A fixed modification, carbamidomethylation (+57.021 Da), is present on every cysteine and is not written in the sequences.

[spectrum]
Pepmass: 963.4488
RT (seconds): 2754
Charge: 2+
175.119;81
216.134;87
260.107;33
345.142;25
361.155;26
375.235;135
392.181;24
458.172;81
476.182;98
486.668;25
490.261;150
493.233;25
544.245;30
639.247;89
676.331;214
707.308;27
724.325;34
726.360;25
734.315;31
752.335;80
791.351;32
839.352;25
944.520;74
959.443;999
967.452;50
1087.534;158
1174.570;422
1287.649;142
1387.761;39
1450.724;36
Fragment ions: y1+ (175.119), int. SK (216.134), b3+ (260.107), int. GATD (345.142), b4+ (361.155), y3+ (375.235), int. DYL (392.181), b5-H2O+ (458.172), b5+ (476.182), y4+ (490.261), int. TDYL (493.233), b6+ (639.247), y6+ (676.331), b7-H2O+ (734.315), b7+ (752.335), y7+ (791.351), b8+ (839.352), y9+ (959.443), b9+ (967.452), y10+ (1087.534), y11+ (1174.570), y12+ (1287.649), y13+ (1450.724)
Proposed peptide: MGATDYLSKPADADDVTR
Match confidence: 99%
PTMs: none; Formula: C80H128N22O31S; Mass error: -0.3 ppm; Source protein: Photosynthetic apparatus regulatory protein RegA (Pden_2781, A1B5S1); Taxon: Paracoccus denitrificans; Measured neutral mass: 1924.883 Da; Residues whose order the peaks leave open: M1-A3, P10-A11, A13-D14, V16-T17

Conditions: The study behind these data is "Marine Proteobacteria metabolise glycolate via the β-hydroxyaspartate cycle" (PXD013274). Species of origin: Paracoccus denitrificans PD1222. The sample: strain: PD1222; material: cells; time: mid-exponential phase; extract: SDS lysate, tryptic peptides (SP3). The digest was prepared with trypsin. MS used: Q Exactive.